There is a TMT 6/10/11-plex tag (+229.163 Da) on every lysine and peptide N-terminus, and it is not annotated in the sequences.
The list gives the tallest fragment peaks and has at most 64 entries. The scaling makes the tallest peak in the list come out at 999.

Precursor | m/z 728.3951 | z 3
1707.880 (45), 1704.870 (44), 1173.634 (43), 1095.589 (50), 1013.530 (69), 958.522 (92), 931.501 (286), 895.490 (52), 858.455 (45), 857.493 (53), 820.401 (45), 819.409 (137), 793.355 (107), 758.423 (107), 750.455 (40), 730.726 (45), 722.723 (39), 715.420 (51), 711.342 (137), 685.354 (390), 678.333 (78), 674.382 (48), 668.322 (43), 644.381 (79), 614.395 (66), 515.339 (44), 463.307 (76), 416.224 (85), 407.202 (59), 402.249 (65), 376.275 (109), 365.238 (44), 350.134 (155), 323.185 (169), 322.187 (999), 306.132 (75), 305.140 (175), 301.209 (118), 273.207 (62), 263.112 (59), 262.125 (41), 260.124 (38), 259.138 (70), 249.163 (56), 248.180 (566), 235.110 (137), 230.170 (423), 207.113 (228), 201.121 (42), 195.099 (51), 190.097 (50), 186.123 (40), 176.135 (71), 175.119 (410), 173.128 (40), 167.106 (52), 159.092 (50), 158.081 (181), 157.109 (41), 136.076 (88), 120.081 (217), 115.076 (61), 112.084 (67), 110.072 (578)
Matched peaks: 322.19 y2, 110.07 Imm-H, 230.17 tag ion, 175.12 y1, 931.50 b15(2+), 120.08 Imm-F, 819.41 y7, 301.21 b1, 758.42 b5, 644.38 b4, 402.25 b2, 857.49 b6, 1095.59 b8, 674.38 b10-17(2+), 515.34 b3, 157.11 y1-18, 722.72 prec-17(3+)
Proposed peptide: ATLENVTHLRPVGEDFR
Estimated confidence: 0.99
Other candidates: none
Mods: only the fixed ones; Elemental formula: C93[13C]4H156N27[15N]O29; Monoisotopic mass: 2182.1698 Da; Explained intensity: 46%; Bond coverage: 10 of 16; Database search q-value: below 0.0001; Protein: CXXC motif containing zinc binding protein (CZIB, F6RG17); Location: 10-26

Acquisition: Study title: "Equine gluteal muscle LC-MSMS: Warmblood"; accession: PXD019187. Organism: Equus caballus. The study asks which molecular changes drive myofibrillar myopathy (MFM) in Warmblood horses. Gluteus medius biopsies from 5 MFM and 4 control Warmblood horses were profiled by TMT10 quantitative proteomics alongside a separate mRNA-seq dataset. Sample details: strain: Warmblood; material: gluteus medius muscle; mixed groups: myofibrillar myopathy and control horses in one TMT10 set; extract: RIPA buffer protein extract, tryptic peptides. The enzyme used for digestion was trypsin. Instrument | Q Exactive HF.